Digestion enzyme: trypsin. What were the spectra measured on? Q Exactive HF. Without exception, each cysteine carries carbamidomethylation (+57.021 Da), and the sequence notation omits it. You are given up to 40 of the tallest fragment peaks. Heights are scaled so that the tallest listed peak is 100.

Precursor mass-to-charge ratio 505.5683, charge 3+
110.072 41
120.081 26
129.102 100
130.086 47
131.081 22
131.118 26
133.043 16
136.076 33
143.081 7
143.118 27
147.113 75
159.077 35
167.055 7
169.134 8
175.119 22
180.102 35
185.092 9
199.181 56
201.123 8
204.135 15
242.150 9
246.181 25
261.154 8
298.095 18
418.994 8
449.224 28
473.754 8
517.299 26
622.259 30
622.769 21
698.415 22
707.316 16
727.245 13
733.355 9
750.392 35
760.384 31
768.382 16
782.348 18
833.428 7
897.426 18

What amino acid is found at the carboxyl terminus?
Lysine (K).

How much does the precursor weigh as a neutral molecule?
M = (m/z − 1.00728) × 3 = 1513.683 Da.

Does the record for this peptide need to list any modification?
No modification to report.

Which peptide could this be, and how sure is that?
TGICGEHGGEPSSVK (firm, 99%)

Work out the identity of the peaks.
ion	m/z
H immonium	110.07
y1-H2O	129.10
y1-NH3	130.09
a2	131.08
C(cam) immonium	133.04
y1	147.11
b2	159.08
int(PS)	185.09
y2	246.18
y9++	449.22
y5	517.30
y14++	707.32
y8	760.38

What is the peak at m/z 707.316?
The signal at m/z 707.316 is annotated y14++: the last 14 residues (GICGEHGGEPSSVK), charge 2+.

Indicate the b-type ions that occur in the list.
b2.

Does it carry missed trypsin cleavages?
None were missed.

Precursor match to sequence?
The theoretical m/z is 505.5683, which gives an error of 0.0 ppm.